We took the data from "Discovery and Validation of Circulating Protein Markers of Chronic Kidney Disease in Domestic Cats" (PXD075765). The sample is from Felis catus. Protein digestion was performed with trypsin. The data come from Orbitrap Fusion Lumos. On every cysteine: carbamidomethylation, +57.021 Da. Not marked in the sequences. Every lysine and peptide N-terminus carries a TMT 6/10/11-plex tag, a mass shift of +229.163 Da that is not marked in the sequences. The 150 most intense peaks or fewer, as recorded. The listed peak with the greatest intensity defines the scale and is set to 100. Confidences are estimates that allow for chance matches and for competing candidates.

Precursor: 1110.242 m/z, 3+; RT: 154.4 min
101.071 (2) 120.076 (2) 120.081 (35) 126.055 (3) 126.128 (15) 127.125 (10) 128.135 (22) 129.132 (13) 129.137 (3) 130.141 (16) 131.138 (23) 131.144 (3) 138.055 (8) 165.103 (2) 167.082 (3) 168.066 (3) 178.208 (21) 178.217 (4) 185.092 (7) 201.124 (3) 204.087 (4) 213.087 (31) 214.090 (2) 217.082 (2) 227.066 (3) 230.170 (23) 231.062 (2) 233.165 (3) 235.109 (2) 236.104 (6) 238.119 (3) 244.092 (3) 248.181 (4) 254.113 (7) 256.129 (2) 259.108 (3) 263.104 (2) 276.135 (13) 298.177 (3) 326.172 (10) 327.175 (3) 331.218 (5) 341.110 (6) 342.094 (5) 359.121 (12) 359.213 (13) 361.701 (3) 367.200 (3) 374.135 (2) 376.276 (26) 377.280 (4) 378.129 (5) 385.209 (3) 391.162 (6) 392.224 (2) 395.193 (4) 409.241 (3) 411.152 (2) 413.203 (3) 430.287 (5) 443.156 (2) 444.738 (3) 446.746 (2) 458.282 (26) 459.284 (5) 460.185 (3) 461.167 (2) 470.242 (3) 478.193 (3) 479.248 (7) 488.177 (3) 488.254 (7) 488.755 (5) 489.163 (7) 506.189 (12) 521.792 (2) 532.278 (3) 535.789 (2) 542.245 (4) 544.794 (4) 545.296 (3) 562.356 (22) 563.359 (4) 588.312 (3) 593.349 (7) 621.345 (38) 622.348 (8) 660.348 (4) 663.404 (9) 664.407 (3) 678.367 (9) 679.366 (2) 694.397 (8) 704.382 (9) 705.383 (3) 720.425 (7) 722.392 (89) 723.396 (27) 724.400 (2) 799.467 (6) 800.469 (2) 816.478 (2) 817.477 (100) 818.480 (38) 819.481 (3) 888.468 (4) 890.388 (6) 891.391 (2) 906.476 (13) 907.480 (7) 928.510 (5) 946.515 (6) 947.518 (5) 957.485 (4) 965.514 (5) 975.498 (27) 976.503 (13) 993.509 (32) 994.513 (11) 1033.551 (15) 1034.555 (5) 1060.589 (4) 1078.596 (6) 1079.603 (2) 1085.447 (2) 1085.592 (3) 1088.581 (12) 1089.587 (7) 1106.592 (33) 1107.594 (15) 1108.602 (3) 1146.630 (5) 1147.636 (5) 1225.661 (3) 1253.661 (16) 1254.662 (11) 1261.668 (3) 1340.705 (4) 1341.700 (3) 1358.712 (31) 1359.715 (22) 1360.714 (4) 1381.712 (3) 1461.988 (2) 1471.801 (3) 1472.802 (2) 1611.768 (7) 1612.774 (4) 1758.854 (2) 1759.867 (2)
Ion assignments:
  376.276 y1
  562.356 y2
  663.404 y3
  720.425 y4
  817.477 y5
  409.241 y5++
  946.515 y6
  1033.551 y7
  1146.630 y8
  1261.668 y9
  1358.712 y10
  1471.801 y11
  359.213 b1
  458.282 b2
  621.345 b3
  722.392 b4
  906.476 b6
  993.509 b7
  1106.592 b8
  1253.661 b9
  1381.712 b10
  1611.768 b12
  1758.854 b13
  799.467 y5-H2O
  928.510 y6-H2O
  1340.705 y10-H2O
  704.382 b4-H2O
  888.468 b6-H2O
  975.498 b7-H2O
  1088.581 b8-H2O
  331.218 a1
  430.287 a2
  593.349 a3
  694.397 a4
  965.514 a7
  1078.596 a8
  1225.661 a9
  167.082 internal-PS-H2O
  185.092 internal-PS
  201.124 internal-SL
  213.087 internal-PD
  217.082 internal-SE
  231.062 internal-DD
  235.109 internal-DF-CO
  238.119 internal-PGT-H2O
  244.092 internal-QD
  256.129 internal-PGT
  263.104 internal-DF
  276.135 internal-FQ
  326.172 internal-IPD
  359.121 internal-QDD
  378.129 internal-DDF
  385.209 internal-PSSL
  391.162 internal-FQD
  413.203 internal-PDIS
  506.189 internal-FQDD
  532.278 internal-PSSLF
  542.245 internal-PDISE
  101.071 Q immonium
  120.081 F immonium
  230.170 tag ion
  126.128 reporter ion
  127.125 reporter ion
  128.135 reporter ion
  129.132 reporter ion
  129.137 reporter ion
  130.141 reporter ion
  131.138 reporter ion
  131.144 reporter ion
  214.090 internal-PD 13C
  327.175 internal-IPD 13C
  377.280 y1 13C
  459.284 b2 13C
  563.359 y2 13C
  622.348 b3 13C
  664.407 y3 13C
  705.383 b4-H2O 13C
  723.396 b4 13C
  724.400 b4 13C2
  800.469 y5-H2O 13C
  818.480 y5 13C
  819.481 y5 13C2
  907.480 b6 13C
  947.518 y6 13C
  976.503 b7-H2O 13C
  994.513 b7 13C
  1034.555 y7 13C
  1079.603 a8 13C
  1089.587 b8-H2O 13C
  1107.594 b8 13C
  1108.602 b8 13C2
  1147.636 y8 13C
  1254.662 b9 13C
  1341.700 y10-H2O 13C
  1359.715 y10 13C
  1360.714 y10 13C2
  1472.802 y11 13C
  1612.774 b12 13C
  1759.867 b13 13C
Call: EVYTPSSLFQDDFVIPDISEPGTWK (confidence 99%)
Calculated mass: 3327.6957 Da; Intensity explained: 85%; Backbone bonds with an ion: 22 of 24; Protein: C4a anaphylatoxin (A0ABI7YU38); Measured neutral mass: 3327.704 Da